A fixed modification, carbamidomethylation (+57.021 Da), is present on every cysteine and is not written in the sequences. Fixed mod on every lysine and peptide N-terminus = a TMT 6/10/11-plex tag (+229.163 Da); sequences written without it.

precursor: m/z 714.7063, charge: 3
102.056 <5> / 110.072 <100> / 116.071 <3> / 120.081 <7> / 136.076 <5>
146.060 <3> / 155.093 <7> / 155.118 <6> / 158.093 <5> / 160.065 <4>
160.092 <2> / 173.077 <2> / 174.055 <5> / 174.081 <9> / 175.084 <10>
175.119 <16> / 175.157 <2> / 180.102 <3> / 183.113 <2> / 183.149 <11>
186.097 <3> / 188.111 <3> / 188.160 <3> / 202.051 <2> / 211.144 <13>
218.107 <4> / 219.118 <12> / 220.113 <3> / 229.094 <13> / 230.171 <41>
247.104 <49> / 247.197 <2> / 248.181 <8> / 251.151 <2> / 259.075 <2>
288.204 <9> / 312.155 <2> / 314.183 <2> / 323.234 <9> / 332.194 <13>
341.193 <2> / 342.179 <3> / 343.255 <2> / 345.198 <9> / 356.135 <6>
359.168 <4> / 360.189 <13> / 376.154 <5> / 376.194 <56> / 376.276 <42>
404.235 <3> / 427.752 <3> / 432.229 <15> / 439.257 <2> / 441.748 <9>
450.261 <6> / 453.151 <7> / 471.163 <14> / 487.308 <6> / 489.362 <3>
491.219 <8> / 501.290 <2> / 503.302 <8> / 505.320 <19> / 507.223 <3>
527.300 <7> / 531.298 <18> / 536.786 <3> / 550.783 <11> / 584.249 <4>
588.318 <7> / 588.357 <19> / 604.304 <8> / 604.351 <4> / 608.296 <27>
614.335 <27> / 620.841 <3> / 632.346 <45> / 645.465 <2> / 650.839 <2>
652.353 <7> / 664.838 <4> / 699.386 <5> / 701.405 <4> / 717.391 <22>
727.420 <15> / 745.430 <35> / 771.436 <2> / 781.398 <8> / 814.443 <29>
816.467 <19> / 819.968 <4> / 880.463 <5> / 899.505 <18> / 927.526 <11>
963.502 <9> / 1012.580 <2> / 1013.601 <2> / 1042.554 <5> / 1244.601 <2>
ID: DSVTLHW[Dioxidation]DLPLIDGGSR
Confidence: 90%
Could also be: nothing close
Chemical formula: C91[13C]4H149N24[15N]O31
Calculated mass: 2141.0956 Da
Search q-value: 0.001
Protein's organism: Mus musculus
Measured neutral mass: 2141.097 Da
Order not fixed by the main ion series: G15-S16
Ions assigned: 175.119 [y1]; 160.092 [y3(2+)]; 376.194 [y4]; 491.219 [y5]; 604.304 [y6]; 717.391 [y7]; 814.443 [y8]; 927.526 [y9]; 1042.554 [y10]; 345.198 [b1]; 432.229 [b2]; 531.298 [b3]; 632.346 [b4]; 745.430 [b5]; 441.748 [b6(2+)]; 550.783 [b7(2+)]; 608.296 [b8(2+)]; 664.838 [b9(2+)]; 158.093 [y1-NH3]; 359.168 [y4-NH3]; 699.386 [y7-H2O]; 614.335 [b4-H2O]; 727.420 [b5-H2O]; 404.235 [a2]; 503.302 [a3]; 604.351 [a4]; 183.149 [int LP-CO]; 211.144 [int LP]; 251.151 [int LH]; 356.135 [int HW[Dioxidation]]; 439.257 [int DLPL]; 471.163 [int HW[Dioxidation]D]; 584.249 [int LHW[Dioxidation]D]; 110.072 [H immonium]; 230.171 [cleaved tag]

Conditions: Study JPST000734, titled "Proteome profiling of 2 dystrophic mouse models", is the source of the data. The sample was sourced from Mus musculus. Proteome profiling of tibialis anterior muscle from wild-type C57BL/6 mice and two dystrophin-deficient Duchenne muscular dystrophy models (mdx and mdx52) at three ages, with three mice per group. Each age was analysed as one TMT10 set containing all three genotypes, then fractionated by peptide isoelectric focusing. Conditions of this sample: strain: C57BL/6 background; material: tibialis anterior muscle; health: mixed: healthy and Duchenne muscular dystrophy models; time: 16 weeks of age; multiplexed genotypes: wild type, mdx, mdx52 (3 mice each); fraction: IEF fraction 59. Digestion protease: trypsin. Acquired on Q Exactive with HCD.